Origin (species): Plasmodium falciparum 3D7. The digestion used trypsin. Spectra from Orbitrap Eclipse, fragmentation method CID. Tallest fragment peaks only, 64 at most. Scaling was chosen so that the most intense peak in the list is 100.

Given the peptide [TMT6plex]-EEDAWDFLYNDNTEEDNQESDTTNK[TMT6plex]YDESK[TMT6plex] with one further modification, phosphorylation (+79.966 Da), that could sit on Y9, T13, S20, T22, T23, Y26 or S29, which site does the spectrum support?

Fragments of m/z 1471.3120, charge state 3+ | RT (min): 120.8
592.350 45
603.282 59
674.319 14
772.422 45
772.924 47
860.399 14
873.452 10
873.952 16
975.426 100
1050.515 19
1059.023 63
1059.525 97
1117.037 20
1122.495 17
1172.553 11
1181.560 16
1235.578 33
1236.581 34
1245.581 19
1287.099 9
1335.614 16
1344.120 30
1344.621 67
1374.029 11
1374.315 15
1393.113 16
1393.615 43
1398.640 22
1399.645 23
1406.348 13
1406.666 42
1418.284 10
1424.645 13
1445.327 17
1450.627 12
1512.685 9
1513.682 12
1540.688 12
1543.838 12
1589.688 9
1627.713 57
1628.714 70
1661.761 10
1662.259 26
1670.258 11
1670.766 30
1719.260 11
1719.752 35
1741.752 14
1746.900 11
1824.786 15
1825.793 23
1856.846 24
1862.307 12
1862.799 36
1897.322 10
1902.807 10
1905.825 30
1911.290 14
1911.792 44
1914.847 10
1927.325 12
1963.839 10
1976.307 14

The modified site is T13, giving [TMT6plex]-EEDAWDFLYNDNT[Phospho]EEDNQESDTTNK[TMT6plex]YDESK[TMT6plex]. With the modification on T13 there is a fit to y_19++ at 1393.113, b_9 at 1398.640 and b_11 at 1627.713; with it on Y9 there is not. T13, not S20, is consistent with y_11++ at 873.452, y_14++ at 1059.023 and y_17++ at 1245.581. The modification must be on T13, not on T22, to fit y_9++ at 772.422, y_14++ at 1059.023 and y_17++ at 1245.581.

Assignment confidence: 0.95
Annotated peaks:
m/z 592.350: y_3
m/z 603.282: b_3
m/z 674.319: b_4
m/z 772.422: y_9++
m/z 772.924: y_9++ isotope
m/z 860.399: b_5
m/z 873.452: y_11++
m/z 873.952: y_11++ isotope
m/z 975.426: b_6
m/z 1050.515: y_14-NH3++
m/z 1059.023: y_14++
m/z 1059.525: y_14++ isotope
m/z 1122.495: b_7
m/z 1172.553: y_16-NH3++
m/z 1235.578: b_8
m/z 1236.581: y_17-H2O++
m/z 1245.581: y_17++
m/z 1287.099: y_18-H3PO4++
m/z 1344.120: y_19-H3PO4++
m/z 1344.621: y_19-H3PO4++ isotope
m/z 1393.113: y_19++
m/z 1393.615: y_19++ isotope
m/z 1398.640: b_9
m/z 1399.645: b_9 isotope
m/z 1450.627: y_20++
m/z 1512.685: b_10
m/z 1513.682: b_10 isotope
m/z 1543.838: y_9
m/z 1627.713: b_11
m/z 1628.714: b_11 isotope
m/z 1670.258: y_24-H3PO4++
m/z 1670.766: y_24-H3PO4++ isotope
m/z 1719.260: y_24++
m/z 1719.752: y_24++ isotope
m/z 1741.752: b_12
m/z 1824.786: b_13-H3PO4
m/z 1825.793: b_13-H3PO4 isotope